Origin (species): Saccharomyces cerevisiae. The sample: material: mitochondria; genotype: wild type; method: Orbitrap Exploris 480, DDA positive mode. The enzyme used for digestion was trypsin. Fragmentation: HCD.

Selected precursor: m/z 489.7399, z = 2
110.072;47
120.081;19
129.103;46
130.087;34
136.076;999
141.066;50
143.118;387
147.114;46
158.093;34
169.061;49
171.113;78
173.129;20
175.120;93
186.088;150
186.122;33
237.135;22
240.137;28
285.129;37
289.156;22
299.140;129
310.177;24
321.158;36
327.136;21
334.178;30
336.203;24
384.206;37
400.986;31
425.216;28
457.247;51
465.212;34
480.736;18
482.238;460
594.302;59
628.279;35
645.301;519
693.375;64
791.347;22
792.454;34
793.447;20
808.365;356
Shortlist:
#1 GLYYGSYR (99%)
Mods: none; Precursor error: +4.7 ppm; Bonds covered: 5 of 7
Ion assignments:
136.076: Imm-Y
143.118: a2+
158.093: y1-NH3+
171.113: b2+
175.120: y1+
299.140: int. YY-CO
321.158: y2-NH3+
327.136: int. YY
334.178: b3+
425.216: y3+
465.212: y4-NH3+
480.736: parent-H2O++
482.238: y4+
628.279: y5-NH3+
645.301: y5+
808.365: y6+